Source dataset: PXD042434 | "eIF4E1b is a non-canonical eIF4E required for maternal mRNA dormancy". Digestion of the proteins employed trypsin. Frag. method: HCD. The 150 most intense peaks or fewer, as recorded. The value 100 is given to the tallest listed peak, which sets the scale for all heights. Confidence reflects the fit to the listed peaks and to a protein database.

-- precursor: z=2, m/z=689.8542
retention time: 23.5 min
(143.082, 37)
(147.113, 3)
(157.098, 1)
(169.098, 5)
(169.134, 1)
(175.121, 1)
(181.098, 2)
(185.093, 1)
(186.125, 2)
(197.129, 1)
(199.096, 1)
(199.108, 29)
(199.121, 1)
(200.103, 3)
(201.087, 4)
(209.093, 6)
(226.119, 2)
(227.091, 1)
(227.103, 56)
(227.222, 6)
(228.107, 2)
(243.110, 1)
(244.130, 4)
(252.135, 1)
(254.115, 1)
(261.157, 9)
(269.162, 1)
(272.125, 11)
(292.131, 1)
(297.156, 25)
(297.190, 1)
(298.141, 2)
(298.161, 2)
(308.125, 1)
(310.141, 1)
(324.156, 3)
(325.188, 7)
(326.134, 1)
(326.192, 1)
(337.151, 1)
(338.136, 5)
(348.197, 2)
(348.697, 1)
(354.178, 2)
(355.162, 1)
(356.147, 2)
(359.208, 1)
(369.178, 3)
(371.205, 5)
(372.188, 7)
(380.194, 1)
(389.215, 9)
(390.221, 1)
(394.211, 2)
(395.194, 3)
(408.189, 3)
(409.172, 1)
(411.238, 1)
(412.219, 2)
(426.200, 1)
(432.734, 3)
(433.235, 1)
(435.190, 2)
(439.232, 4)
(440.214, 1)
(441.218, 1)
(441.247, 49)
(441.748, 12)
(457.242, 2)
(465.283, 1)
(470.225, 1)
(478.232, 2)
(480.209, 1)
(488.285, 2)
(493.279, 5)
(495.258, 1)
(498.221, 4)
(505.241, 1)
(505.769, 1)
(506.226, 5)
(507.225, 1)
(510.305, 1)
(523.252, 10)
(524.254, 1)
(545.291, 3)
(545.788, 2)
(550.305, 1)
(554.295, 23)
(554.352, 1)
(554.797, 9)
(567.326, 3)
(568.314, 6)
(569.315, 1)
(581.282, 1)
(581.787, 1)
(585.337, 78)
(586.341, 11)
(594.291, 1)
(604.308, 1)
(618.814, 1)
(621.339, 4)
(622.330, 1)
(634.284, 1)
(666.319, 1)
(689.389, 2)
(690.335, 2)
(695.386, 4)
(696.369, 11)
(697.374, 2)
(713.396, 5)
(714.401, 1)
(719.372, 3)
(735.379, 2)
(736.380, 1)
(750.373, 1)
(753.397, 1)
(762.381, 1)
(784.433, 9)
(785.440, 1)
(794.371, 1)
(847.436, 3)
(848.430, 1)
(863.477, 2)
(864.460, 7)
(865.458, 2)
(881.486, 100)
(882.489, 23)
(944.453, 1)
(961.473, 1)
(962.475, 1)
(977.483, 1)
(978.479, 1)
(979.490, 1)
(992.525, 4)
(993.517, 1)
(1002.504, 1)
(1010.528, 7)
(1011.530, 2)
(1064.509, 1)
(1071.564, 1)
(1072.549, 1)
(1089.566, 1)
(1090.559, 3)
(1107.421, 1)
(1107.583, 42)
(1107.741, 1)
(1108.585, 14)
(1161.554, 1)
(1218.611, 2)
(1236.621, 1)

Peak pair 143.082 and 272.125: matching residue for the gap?
A residue mass of 129.043, that of glutamate (E), matches the observed gap of 129.043.

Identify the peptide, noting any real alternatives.
AAEPEPAQPVQNK (99%)

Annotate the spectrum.
147.113 = y1, 261.157 = y2, 389.215 = y3, 488.285 = y4, 585.337 = y5, 713.396 = y6, 784.433 = y7, 881.486 = y8, 441.247 = y8²⁺, 1010.528 = y9, 505.769 = y9²⁺, 1107.583 = y10, 554.295 = y10²⁺, 1236.621 = y11, 618.814 = y11²⁺, 143.082 = b2, 272.125 = b3, 369.178 = b4, 498.221 = b5, 794.371 = b8, 371.205 = y3-H2O, 372.188 = y3-NH3, 568.314 = y5-NH3, 696.369 = y6-NH3, 864.460 = y8-NH3, 432.734 = y8-NH3²⁺, 992.525 = y9-H2O, 1089.566 = y10-H2O, 1090.559 = y10-NH3, 545.291 = y10-H2O²⁺, 1218.611 = y11-H2O, 254.115 = b3-H2O, 480.209 = b5-H2O, 244.130 = a3, 470.225 = a5, 169.098 = int. PA, 169.134 = int. PV-CO, 197.129 = int. PV, 199.108 = int. EP-CO, 200.103 = int. AQ, 201.087 = int. AE, 209.093 = int. EP-H2O, 226.119 = int. QP, 227.103 = int. EP, 243.110 = int. QN, 297.156 = int. PAQ, 298.141 = int. AEP, 324.156 = int. PEP, 325.188 = int. QPV, 338.136 = int. EPE-H2O, 356.147 = int. EPE, 394.211 = int. PAQP, 395.194 = int. PEPA, 426.200 = int. EPAQ, 439.232 = int. PVQN, 493.279 = int. PAQPV, 523.252 = int. PEPAQ, 621.339 = int. PAQPVQ, 228.107 = int. EP isotope, 298.161 = int. PAQ isotope, 326.192 = int. QPV isotope, 390.221 = y3 isotope, 433.235 = y8-NH3²⁺ isotope, 441.748 = y8²⁺ isotope, 524.254 = int. PEPAQ isotope, 545.788 = y10-H2O²⁺ isotope, 554.797 = y10²⁺ isotope, 569.315 = y5-NH3 isotope, 586.341 = y5 isotope, 697.374 = y6-NH3 isotope, 714.401 = y6 isotope, 785.440 = y7 isotope, 865.458 = y8-NH3 isotope, 882.489 = y8 isotope, 1011.530 = y9 isotope, 1108.585 = y10 isotope

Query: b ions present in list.
b2, b3, b4, b5 and b8.

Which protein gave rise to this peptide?
Eukaryotic translation initiation factor 3 subunit G (eif3g, Q6DRC4), residues 170 to 182.

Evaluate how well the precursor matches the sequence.
Calc. m/z 689.8517, error +3.6 ppm.

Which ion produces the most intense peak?
The peak at m/z 881.486 comes from y8, that is, the last 8 residues (PAQPVQNK), charge 1+.